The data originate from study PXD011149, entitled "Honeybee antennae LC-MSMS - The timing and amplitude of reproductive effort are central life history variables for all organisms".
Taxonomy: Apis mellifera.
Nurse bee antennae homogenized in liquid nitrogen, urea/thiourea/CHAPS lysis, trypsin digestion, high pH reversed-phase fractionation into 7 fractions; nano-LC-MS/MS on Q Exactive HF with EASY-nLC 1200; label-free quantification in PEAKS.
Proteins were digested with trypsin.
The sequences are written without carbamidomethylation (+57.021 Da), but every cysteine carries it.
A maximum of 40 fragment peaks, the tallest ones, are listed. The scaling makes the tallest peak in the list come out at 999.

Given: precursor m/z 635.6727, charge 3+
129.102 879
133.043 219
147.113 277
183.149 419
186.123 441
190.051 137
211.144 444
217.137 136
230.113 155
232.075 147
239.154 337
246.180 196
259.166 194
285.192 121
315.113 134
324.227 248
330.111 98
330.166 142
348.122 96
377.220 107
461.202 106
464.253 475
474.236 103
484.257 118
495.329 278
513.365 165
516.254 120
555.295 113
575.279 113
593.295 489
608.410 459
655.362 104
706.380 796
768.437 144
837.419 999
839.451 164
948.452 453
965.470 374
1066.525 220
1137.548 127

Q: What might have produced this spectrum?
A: {"VGKPIICATQMLESMVK": "firm"}

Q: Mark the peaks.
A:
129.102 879 a2+
133.043 219 immonium C(cam)
147.113 277 y1+
183.149 419 int PI-CO
186.123 441 int GK
190.051 137 n/a
211.144 444 int PI
217.137 136 n/a
230.113 155 int TQ
232.075 147 int CA
239.154 337 n/a
246.180 196 y2+
259.166 194 n/a
285.192 121 b3+
315.113 134 n/a
324.227 248 int PII
330.111 98 int ESM-H2O
330.166 142 int LES
348.122 96 int ESM
377.220 107 y3+
461.202 106 int MLES
464.253 475 y4+
474.236 103 y8-H2O++
484.257 118 int PIIC
495.329 278 b5+
513.365 165 n/a
516.254 120 n/a
555.295 113 int PIICA
575.279 113 y5-H2O+
593.295 489 y5+
608.410 459 b6+
655.362 104 n/a
706.380 796 y6+
768.437 144 b7+
837.419 999 y7+
839.451 164 n/a
948.452 453 y8-NH3+
965.470 374 y8+
1066.525 220 y9+
1137.548 127 y10+

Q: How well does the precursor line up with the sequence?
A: The theoretical m/z is 635.6717, which gives an error of +1.5 ppm.

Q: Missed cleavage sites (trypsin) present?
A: Zero missed sites.

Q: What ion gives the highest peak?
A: Ion: y7+. m/z: 837.419. Corresponds to the last 7 residues (MLESMVK), charge 1+.